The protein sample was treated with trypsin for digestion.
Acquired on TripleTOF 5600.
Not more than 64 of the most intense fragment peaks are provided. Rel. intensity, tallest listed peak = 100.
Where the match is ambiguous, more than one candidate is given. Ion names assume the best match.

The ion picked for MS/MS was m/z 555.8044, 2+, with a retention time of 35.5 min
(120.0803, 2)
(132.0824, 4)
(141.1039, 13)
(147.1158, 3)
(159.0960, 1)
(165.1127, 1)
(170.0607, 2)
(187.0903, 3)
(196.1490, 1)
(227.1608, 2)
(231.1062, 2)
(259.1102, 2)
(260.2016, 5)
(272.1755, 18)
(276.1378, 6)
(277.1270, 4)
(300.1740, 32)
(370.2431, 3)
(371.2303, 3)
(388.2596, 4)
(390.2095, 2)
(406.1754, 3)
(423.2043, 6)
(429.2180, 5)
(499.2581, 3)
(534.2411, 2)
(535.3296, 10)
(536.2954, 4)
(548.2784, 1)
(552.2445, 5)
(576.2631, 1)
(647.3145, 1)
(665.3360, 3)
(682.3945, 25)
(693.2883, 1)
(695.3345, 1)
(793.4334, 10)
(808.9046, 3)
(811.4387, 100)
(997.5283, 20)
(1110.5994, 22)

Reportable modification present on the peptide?
The answer is no.

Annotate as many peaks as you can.
- y1+ +K, 147.12
- y2+ +I, 260.20
- y3+ +Q, 388.26
- y4+ +F, 535.33
- y5+ +F, 682.39
- y6+ +E, 811.44
- y7+ +W, 997.53
- y7++, 499.26
- b2+ +LW, 300.17
- b3+ +E, 429.22
- y3-NH3+, 371.23
- y6-H2O+, 793.43
- a2+, 272.18
- FQ internal, 276.14
- FFQ internal, 423.20
- FFQI internal, 536.30
- F immonium, 120.08
- W immonium, 159.10

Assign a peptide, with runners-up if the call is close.
LWEFFQIK 0.99

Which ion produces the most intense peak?
The peak at m/z 811.4387 is the ion y6+, which here means the last 6 residues (EFFQIK), charge 1+.